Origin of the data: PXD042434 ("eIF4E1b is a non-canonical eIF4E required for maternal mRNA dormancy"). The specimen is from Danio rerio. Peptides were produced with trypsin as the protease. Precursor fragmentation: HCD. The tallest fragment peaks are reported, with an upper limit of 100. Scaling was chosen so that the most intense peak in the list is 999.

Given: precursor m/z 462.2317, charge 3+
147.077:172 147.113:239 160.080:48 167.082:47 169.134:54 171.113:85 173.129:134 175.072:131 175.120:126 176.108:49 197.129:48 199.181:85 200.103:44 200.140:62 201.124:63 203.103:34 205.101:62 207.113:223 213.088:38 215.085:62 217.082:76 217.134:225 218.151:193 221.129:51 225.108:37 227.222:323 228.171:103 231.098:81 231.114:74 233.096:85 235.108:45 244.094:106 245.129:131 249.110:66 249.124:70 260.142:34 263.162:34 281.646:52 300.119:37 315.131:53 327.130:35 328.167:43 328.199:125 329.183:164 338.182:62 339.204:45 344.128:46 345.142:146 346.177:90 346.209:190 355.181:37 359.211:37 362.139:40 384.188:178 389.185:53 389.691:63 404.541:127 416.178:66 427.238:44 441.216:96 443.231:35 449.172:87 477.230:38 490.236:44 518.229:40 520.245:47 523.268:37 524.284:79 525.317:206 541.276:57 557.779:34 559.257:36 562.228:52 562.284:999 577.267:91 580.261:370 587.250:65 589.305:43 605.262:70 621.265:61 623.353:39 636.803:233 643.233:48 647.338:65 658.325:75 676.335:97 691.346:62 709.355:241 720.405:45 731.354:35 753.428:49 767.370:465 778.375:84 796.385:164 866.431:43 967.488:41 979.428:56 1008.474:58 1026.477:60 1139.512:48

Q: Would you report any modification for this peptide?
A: No, nothing to report.

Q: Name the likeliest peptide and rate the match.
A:
1. VKMTESFTDQAK (near certain)

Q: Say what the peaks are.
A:
147.113: y1
200.140: y2-18
201.124: y2-17
218.151: y2
228.171: b2
281.646: y5^2
315.131: DQA internal
327.130: TDQ-18 internal
328.199: y3-18
329.183: y3-17
344.128: MTE-18 internal
345.142: TDQ internal
346.177: y6-18^2
346.209: y3
355.181: y6^2
359.211: b3
362.139: MTE internal
389.691: y7-18^2
416.178: TDQA internal
443.231: b4-17
449.172: MTES internal
490.236: KMTE internal
520.245: b9^2
562.284: y5
589.305: b5
658.325: b6-18
676.335: b6
691.346: y6-18
709.355: y6
778.375: y7-18
796.385: y7
1008.474: y9-18
1026.477: y9
1139.512: y10-18

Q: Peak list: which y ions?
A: y1, y2, y3, y5, y6, y7 and y9.

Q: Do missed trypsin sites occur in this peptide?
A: Missed cleavages: 1; C-terminal to K2.

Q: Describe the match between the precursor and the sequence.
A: Referenced to the computed m/z of 462.2307, the error is +2.1 ppm.

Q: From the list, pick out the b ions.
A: b2, b3, b5, b6 and b9.